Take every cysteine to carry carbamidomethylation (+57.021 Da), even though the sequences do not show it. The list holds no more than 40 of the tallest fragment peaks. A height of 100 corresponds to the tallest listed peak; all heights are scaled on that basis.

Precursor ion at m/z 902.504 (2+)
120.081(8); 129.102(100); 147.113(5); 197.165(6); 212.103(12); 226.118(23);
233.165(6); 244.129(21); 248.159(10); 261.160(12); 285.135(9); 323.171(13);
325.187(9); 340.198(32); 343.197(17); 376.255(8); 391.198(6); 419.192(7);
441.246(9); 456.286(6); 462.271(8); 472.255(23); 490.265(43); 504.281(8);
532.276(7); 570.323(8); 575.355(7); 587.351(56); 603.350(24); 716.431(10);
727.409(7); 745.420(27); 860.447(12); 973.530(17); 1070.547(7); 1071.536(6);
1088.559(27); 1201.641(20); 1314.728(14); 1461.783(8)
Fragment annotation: 147.11 -> y1+ | 248.16 -> y2+ | 376.26 -> y3+ | 587.35 -> y5+ | 745.42 -> y7+ | 860.45 -> y8+ | 973.53 -> y9+ | 1088.56 -> y10+ | 1201.64 -> y11+ | 1314.73 -> y12+ | 1461.78 -> y13+ | 343.20 -> b3+ | 490.27 -> b4+ | 603.35 -> b5+ | 716.43 -> b6+ | 129.10 -> y1-H2O+ | 570.32 -> y5-NH3+ | 727.41 -> y7-H2O+ | 1070.55 -> y10-H2O+ | 1071.54 -> y10-NH3+ | 325.19 -> b3-H2O+ | 472.26 -> b4-H2O+ | 462.27 -> a4+ | 575.36 -> a5+ | 212.10 -> internal PN | 233.17 -> internal FL-CO | 244.13 -> internal DK | 261.16 -> internal FL | 340.20 -> internal PNK | 391.20 -> internal DKF | 441.25 -> internal TPNK | 504.28 -> internal DKFL | 120.08 -> F immonium
Sequence: VDKFLIDLDGTPNKTK 0.90
Modifications: none
Molecular formula: C81H134N20O26
Calculated monoisotopic mass: 1802.9778 Da
Explained intensity: 89%
Bonds covered: 11 of 15
Protein match: Enolase (emp-7, Q7RV85)
Residues: 90-105
Measured neutral mass: 1802.993 Da

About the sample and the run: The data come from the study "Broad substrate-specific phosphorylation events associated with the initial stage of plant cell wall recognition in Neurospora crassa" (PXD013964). Taxon: Neurospora crassa. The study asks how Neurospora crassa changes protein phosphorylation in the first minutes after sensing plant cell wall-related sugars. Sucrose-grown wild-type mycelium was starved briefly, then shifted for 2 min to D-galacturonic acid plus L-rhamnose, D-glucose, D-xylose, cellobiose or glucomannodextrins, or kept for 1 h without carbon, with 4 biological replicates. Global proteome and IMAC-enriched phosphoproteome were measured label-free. Sample details: strain: FGSC 2489; genotype: wild type; medium: Vogel's salts, pre-grown on 2% sucrose; treatment: glucomannodextrins; dose: 2 mM; time: 2 minute. The proteins were cleaved with trypsin. Mass spectrometer used: Q Exactive.